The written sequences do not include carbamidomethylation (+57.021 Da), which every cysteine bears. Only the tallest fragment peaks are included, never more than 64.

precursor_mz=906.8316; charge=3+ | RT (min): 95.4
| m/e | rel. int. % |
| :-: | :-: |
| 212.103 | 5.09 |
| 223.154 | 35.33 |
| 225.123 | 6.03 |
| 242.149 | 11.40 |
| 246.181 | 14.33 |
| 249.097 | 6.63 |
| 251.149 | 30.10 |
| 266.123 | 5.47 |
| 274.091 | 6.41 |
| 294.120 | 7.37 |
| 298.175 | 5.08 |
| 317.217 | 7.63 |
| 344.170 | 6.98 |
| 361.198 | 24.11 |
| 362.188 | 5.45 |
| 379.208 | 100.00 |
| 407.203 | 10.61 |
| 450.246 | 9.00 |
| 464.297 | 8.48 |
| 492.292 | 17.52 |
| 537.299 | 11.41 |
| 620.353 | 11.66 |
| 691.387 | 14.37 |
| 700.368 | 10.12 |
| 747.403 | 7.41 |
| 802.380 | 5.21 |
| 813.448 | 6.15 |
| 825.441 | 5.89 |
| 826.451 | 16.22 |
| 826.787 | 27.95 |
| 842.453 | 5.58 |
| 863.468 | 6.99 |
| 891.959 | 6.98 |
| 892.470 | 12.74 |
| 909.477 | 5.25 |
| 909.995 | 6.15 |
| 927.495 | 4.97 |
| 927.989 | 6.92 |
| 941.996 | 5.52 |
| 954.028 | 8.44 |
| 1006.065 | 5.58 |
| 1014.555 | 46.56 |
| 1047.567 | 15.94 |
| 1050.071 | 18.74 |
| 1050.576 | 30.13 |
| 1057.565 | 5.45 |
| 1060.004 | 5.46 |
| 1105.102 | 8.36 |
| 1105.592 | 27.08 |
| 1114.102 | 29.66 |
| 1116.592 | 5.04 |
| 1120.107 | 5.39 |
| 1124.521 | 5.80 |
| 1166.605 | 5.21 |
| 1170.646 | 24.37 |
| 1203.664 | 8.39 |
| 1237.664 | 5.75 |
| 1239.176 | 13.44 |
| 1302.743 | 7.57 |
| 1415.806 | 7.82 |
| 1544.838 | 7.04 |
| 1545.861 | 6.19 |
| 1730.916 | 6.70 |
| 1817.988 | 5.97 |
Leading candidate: LQHIQAPLSWELVRPHIYGYAVK
How sure: very high, 99%
Modifications: none
Precursor mass error: -2.8 ppm
Intensity explained: 79%
Neutral mass: 2717.473 Da
Fragment matches: 223.154 [int HI-CO], 225.123 [b2-NH3], 242.149 [b2], 246.181 [y2], 251.149 [int HI], 266.123 [int QH], 298.175 [int PLS], 317.217 [y3], 361.198 [b3-H2O], 362.188 [b3-NH3], 379.208 [b3], 450.246 [int HIQA], 464.297 [a4], 492.292 [b4], 537.299 [y5], 620.353 [b5], 691.387 [b6], 700.368 [y6], 813.448 [y7], 826.451 [y21^3], 826.787 [y21^3 13C], 909.477 [y15^2], 1014.555 [y17^2], 1047.567 [y9], 1050.071 [y18^2], 1050.576 [y18^2 13C], 1105.102 [y19-H2O^2], 1105.592 [y19-NH3^2], 1114.102 [y19^2], 1120.107 [b19^2], 1170.646 [y20^2], 1203.664 [y10], 1239.176 [y21^2], 1302.743 [y11], 1415.806 [y12], 1544.838 [y13], 1730.916 [y14], 1817.988 [y15]

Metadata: This sample is of Homo sapiens origin. Sample conditions: material: retinal pigment epithelium, organelle-enriched fraction; clinical group: no AMD (Minnesota Grading System stage 1). The proteins underwent trypsin digestion. Run on Orbitrap Fusion Lumos.